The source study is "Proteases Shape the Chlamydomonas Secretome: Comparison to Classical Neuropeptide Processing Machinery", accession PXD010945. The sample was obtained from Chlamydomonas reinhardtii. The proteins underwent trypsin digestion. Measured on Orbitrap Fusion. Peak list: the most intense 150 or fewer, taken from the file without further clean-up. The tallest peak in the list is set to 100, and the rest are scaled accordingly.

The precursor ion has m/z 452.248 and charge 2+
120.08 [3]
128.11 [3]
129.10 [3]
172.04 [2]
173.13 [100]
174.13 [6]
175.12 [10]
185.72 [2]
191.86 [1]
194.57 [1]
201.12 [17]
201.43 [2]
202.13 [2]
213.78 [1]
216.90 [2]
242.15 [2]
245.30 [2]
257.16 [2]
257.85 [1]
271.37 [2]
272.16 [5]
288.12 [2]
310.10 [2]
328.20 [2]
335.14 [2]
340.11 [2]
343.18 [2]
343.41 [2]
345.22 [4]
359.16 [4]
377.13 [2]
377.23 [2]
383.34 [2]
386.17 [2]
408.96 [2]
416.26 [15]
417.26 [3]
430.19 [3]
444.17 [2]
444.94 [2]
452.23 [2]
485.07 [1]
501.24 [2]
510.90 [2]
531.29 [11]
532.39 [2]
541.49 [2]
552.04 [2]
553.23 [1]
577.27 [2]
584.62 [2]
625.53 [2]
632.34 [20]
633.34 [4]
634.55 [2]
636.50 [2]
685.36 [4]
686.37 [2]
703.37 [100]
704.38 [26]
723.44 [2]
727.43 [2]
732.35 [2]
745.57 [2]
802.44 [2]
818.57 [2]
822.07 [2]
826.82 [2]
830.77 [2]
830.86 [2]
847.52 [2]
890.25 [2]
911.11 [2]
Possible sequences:
  TVATDAAVR - 99%
PTMs: none
Chemical formula: C37H66N12O14
Theoretical neutral mass: 902.4821 Da
Bonds covered: 7 of 8
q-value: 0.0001
From protein: DUF7605 domain-containing protein (CHLRE_06g278087v5, A0A2K3DNT0)
Precursor neutral mass: 902.481 Da
Order not fixed by the main ion series: A7-V8
Annotated peaks:
175.12: y1
345.22: y3
416.26: y4
531.29: y5
632.34: y6
703.37: y7
802.44: y8
201.12: b2
272.16: b3
257.16: y2-NH3
328.20: y3-NH3
685.36: y7-H2O
343.18: y7-H2O^2+
173.13: a2
242.15: int AAV
288.12: int ATD
359.16: int ATDA
174.13: a2 isotope
202.13: b2 isotope
417.26: y4 isotope
633.34: y6 isotope
686.37: y7-H2O isotope
704.38: y7 isotope